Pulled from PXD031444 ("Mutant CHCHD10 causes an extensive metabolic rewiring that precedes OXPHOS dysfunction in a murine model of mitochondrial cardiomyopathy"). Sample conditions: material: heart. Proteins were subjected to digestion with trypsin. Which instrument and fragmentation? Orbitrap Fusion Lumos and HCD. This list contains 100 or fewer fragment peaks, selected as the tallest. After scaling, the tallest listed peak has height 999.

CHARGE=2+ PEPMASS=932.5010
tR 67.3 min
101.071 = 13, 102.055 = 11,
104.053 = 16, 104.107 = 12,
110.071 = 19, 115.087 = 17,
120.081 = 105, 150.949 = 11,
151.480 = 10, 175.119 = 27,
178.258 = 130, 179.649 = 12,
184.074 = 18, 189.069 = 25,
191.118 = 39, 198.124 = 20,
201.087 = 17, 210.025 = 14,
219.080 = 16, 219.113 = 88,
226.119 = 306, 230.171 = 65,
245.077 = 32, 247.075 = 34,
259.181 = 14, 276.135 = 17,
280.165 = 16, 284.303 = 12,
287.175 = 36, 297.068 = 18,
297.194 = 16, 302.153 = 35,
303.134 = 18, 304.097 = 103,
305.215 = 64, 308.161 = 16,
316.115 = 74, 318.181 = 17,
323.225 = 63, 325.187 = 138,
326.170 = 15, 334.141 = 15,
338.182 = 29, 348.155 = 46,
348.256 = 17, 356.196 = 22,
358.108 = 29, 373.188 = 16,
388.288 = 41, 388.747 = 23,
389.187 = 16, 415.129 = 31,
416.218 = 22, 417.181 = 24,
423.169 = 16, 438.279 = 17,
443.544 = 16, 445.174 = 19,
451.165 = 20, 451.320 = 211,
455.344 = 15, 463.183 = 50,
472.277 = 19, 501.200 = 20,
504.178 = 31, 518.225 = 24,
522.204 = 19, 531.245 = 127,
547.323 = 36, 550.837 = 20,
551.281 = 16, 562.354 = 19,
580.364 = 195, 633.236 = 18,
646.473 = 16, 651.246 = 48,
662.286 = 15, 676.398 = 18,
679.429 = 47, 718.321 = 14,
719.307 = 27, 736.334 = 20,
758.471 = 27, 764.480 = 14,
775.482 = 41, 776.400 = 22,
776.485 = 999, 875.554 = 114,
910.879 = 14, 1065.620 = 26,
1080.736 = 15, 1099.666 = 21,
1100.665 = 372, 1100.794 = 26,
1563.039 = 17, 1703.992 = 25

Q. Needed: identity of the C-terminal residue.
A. That is lysine (K).

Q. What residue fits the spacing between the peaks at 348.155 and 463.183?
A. Spacing 115.028 -> aspartate (D), residue mass 115.027.

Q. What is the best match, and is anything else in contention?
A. FAEDMGIPQVPVEK(tmtpro)
Confidence in the match: 0.99

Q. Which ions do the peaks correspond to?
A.
776.485,y(4)
1100.665,y(7)
226.119,PQ internal
451.320,y(1)
580.364,y(2)
325.187,PQV internal
875.554,y(5)
120.081,imm F
304.097,DMG internal
219.113,b(2)
316.115,AED internal
305.215,tag ion
463.183,b(4)
651.246,b(6)
679.429,y(3)
348.155,b(3)
191.118,a(2)
302.153,MGI internal
247.075,DM internal
245.077,ED internal
758.471,y(4)-H2O
189.069,MG internal
417.181,DMGI internal
198.124,PQ-CO internal
550.837,y(7)++
445.174,b(4)-H2O
562.354,y(2)-H2O
633.236,b(6)-H2O
201.087,AE internal
219.080,DM-CO internal
308.161,PVE-H2O internal
104.053,imm M
326.170,PVE internal
101.071,imm Q
102.055,imm E

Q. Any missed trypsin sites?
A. Zero missed sites.

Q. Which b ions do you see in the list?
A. b2, b3, b4 and b6.

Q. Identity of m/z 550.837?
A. Ion y(7)++ is the peak at m/z 550.837: the last 7 residues (PQVPVEK), charge 2+.

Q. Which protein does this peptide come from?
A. Isoaspartyl peptidase/L-asparaginase (Asrgl1, Q8C0M9), residues 142 to 155.